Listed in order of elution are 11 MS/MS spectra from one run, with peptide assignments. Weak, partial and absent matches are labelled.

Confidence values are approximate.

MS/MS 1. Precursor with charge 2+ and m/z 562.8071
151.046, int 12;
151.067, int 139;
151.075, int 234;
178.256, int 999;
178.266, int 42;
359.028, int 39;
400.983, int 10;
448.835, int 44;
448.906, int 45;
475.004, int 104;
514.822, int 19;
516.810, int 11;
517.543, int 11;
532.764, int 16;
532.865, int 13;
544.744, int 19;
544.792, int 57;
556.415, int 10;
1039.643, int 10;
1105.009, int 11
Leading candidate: no confident match

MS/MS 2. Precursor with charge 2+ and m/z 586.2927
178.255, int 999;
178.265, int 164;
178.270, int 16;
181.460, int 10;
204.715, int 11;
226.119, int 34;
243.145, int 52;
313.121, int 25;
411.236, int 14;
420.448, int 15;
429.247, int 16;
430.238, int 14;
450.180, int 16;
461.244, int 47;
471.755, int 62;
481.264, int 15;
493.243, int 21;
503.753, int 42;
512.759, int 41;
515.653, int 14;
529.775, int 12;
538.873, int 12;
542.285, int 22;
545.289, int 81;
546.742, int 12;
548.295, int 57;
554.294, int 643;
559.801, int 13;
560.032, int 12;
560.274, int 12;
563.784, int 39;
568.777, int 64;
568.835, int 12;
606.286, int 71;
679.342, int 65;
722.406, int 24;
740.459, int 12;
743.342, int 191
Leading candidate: SVNKHRHM[Oxidation]F (prob. 98%)
PTMs: oxidation on M8 | Monoisotopic mass: 1170.5716 Da | Cleavages seen: 6 of 8
What each peak is:
m/z 313.12: y2
m/z 450.18: y3
m/z 606.29: y4
m/z 743.34: y5
m/z 493.24: y7 2+
m/z 429.25: b4
m/z 722.41: b6
m/z 430.24: b7 2+
m/z 503.75: b8 2+
m/z 542.29: y4-CH4SO
m/z 679.34: y5-CH4SO
m/z 461.24: y7-CH4SO 2+
m/z 411.24: b4-H2O
m/z 548.30: b5-H2O
m/z 554.29: prec-CH4SO 2+

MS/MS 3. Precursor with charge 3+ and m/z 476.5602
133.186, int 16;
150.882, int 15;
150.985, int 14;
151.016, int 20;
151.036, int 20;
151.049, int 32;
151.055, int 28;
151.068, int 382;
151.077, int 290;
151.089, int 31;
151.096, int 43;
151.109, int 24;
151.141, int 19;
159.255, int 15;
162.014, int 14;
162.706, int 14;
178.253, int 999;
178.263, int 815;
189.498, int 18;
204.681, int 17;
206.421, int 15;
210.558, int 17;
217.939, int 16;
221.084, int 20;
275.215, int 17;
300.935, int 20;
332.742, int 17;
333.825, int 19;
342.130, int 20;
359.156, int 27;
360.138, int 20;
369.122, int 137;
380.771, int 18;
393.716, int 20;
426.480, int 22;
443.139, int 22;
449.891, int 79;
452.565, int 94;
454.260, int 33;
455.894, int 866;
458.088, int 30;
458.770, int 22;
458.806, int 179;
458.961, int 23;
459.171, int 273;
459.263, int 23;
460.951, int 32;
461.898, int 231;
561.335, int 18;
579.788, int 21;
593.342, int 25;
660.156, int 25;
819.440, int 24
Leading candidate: unidentified

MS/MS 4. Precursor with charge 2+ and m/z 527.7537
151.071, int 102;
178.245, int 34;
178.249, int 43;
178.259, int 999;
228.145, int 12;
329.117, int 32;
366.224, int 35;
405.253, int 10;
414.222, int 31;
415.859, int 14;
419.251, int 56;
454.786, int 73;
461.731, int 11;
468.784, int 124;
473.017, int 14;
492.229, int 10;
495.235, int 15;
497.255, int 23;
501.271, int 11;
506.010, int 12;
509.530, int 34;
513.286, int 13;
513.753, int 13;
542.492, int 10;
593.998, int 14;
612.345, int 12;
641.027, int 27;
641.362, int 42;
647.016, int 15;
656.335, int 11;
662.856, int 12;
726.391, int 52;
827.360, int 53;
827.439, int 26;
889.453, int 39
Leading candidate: ARPSSINYM[Oxidation] (prob. 90%)
PTMs: oxidation on M9 | Monoisotopic mass: 1053.4913 Da | Cleavages seen: 5 of 8
What each peak is:
m/z 329.12: y2
m/z 827.36: y7
m/z 492.23: y8 2+
m/z 228.15: b2
m/z 612.35: b6
m/z 726.39: b7
m/z 889.45: b8

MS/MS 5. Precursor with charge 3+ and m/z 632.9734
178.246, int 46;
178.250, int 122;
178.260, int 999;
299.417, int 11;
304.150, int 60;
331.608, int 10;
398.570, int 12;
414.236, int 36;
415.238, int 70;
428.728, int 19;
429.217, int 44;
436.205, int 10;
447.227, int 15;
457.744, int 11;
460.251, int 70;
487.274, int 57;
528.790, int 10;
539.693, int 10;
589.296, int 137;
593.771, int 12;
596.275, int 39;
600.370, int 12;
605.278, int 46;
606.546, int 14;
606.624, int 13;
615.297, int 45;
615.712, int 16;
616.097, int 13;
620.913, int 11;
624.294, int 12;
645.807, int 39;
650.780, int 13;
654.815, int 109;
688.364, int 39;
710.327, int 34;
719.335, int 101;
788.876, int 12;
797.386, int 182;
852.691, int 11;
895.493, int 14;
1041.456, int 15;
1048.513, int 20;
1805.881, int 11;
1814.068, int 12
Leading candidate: RVPDASQDDGPAVERPST (prob. 90%)
PTMs: none | Monoisotopic mass: 1895.8973 Da | Cleavages seen: 5 of 17
What each peak is:
m/z 304.15: y3
m/z 460.25: y4
m/z 589.30: y5
m/z 688.36: y6
m/z 428.73: y8 2+
m/z 1041.46: b10
m/z 605.28: b12 2+
m/z 654.82: b13 2+
m/z 719.34: b14 2+
m/z 797.39: b15 2+
m/z 596.28: b12-H2O 2+
m/z 645.81: b13-H2O 2+
m/z 710.33: b14-H2O 2+
m/z 788.88: b15-NH3 2+

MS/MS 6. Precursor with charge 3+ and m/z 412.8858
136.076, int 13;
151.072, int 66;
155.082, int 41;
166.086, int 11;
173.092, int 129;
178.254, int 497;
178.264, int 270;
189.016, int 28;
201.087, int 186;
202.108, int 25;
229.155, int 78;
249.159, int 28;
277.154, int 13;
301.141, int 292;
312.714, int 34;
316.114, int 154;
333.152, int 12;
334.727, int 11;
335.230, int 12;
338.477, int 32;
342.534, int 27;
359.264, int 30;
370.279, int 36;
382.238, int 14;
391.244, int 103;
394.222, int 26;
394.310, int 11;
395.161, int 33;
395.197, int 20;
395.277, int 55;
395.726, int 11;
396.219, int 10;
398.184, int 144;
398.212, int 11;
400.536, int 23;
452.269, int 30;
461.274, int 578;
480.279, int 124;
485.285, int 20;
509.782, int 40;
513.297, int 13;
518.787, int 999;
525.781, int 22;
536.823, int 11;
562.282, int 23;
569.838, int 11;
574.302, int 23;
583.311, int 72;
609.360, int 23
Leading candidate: AEDPSKSYVKL (prob. 95%)
PTMs: none | Monoisotopic mass: 1235.6398 Da | Cleavages seen: 5 of 10
What each peak is:
m/z 359.26: y3
m/z 609.36: y5
m/z 461.27: y8 2+
m/z 518.79: y9 2+
m/z 583.31: y10 2+
m/z 201.09: b2
m/z 316.11: b3
m/z 452.27: y8-H2O 2+
m/z 509.78: y9-H2O 2+
m/z 574.30: y10-H2O 2+
m/z 395.16: b4-H2O
m/z 173.09: a2
m/z 136.08: immonium Y

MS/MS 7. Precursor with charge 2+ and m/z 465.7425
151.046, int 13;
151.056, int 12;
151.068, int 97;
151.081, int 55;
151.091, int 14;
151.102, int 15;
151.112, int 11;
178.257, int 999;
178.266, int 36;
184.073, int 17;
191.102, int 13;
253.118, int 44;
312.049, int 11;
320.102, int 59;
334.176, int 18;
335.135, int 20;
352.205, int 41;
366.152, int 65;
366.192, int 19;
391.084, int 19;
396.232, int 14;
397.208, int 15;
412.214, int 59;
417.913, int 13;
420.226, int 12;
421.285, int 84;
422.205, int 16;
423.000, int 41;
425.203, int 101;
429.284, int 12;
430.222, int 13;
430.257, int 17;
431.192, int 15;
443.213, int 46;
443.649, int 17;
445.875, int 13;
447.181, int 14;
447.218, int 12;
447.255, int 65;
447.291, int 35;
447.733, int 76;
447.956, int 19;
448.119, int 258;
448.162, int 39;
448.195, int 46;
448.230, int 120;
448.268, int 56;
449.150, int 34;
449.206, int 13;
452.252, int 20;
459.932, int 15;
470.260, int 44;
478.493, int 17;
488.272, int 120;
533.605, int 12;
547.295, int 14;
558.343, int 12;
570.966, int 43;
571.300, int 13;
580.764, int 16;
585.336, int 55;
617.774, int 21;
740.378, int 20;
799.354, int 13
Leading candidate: no peptide assigned

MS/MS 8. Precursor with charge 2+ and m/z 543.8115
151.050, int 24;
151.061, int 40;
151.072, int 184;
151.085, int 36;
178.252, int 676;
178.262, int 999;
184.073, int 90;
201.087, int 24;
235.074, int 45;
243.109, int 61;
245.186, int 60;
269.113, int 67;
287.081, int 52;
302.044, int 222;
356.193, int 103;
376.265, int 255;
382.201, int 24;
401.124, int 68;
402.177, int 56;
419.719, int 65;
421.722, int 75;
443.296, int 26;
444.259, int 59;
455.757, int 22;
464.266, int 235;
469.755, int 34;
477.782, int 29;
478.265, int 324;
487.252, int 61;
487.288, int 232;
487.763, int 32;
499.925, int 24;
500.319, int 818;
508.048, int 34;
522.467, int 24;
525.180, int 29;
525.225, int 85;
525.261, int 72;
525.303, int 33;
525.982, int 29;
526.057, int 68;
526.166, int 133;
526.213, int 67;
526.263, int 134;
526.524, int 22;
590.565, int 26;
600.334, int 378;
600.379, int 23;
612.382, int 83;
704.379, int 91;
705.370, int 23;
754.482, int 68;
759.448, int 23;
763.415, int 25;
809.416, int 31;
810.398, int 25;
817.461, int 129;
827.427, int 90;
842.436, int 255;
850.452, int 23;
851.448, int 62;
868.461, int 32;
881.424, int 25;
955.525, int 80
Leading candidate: KESAAINQIL (prob. 70%)
What each peak is:
m/z 245.19: y2
m/z 487.29: y4
m/z 600.38: y5
m/z 487.25: b5
m/z 600.33: b6
m/z 842.44: b8
m/z 421.72: b8 2+
m/z 955.53: b9
m/z 478.27: b9 2+
m/z 469.76: b9-NH3 2+
m/z 356.19: internal INQ

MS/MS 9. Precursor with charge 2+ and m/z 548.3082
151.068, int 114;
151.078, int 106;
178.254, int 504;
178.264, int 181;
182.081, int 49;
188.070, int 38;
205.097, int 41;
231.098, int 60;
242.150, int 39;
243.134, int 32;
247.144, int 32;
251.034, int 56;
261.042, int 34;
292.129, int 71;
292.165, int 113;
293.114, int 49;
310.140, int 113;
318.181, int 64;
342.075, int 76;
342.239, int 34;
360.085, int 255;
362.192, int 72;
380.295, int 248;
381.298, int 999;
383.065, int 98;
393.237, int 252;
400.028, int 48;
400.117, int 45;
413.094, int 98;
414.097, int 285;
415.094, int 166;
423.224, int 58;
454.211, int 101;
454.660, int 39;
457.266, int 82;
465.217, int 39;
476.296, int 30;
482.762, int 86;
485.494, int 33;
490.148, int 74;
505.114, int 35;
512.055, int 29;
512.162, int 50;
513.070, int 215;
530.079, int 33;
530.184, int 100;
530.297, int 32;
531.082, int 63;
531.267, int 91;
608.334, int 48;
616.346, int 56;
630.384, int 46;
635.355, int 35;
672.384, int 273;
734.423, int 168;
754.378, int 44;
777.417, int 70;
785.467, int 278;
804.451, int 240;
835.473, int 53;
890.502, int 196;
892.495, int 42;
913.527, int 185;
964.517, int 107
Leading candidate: YKPVFVTEI (prob. 90%)
PTMs: none | Monoisotopic mass: 1094.6012 Da | Cleavages seen: 6 of 8
What each peak is:
m/z 362.19: y3
m/z 608.33: y5
m/z 804.45: y7
m/z 292.17: b2
m/z 635.36: b5
m/z 318.18: b5 2+
m/z 734.42: b6
m/z 835.47: b7
m/z 964.52: b8
m/z 482.76: b8 2+
m/z 243.13: y2-H2O

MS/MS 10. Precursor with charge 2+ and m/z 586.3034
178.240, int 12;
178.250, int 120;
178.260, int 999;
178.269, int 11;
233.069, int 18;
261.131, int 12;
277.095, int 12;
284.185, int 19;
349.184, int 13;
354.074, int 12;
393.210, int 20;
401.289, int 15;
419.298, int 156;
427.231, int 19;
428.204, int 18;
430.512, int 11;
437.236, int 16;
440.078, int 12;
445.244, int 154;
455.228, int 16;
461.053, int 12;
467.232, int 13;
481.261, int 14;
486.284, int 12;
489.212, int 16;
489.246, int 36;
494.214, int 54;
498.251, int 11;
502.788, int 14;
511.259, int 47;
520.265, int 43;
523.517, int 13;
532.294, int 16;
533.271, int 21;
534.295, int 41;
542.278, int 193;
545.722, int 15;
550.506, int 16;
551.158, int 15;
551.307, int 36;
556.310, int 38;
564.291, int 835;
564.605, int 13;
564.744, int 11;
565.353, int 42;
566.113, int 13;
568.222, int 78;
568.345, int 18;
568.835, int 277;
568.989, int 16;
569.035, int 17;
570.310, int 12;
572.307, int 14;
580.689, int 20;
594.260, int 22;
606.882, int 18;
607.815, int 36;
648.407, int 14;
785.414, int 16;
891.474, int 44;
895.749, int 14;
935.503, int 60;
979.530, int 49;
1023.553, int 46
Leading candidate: none found

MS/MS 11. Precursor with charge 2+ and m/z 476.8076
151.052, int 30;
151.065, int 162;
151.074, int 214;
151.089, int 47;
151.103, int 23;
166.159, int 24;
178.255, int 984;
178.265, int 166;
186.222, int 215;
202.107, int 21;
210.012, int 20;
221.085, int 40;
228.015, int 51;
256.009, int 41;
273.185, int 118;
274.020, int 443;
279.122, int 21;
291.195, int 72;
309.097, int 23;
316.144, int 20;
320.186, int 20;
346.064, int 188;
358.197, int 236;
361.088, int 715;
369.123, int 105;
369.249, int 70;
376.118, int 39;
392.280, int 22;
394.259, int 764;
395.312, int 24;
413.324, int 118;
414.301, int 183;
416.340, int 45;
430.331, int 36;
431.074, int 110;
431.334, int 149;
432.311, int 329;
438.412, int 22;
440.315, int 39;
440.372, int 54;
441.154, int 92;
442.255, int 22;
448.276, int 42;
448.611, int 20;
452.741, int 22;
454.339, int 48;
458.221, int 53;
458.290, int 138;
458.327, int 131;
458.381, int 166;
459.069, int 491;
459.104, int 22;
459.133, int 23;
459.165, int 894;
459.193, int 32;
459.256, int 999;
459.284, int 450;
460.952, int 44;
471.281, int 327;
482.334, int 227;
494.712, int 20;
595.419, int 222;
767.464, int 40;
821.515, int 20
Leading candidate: ALLALLPEL (prob. 60%)
What each peak is:
m/z 358.20: y3
m/z 471.28: y4
m/z 369.25: b4
m/z 482.33: b5
m/z 595.42: b6
m/z 821.52: b8
m/z 454.34: a5

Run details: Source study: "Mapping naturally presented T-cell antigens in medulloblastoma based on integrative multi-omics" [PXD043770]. Sample species: Homo sapiens. Conditions of this sample: material: brain tumor tissue; clinical group: medulloblastoma; extract: HLA class I immunoprecipitation (W6/32). The workflow contained no protease digestion step. Spectra were recorded on Orbitrap Fusion Lumos using CID fragmentation.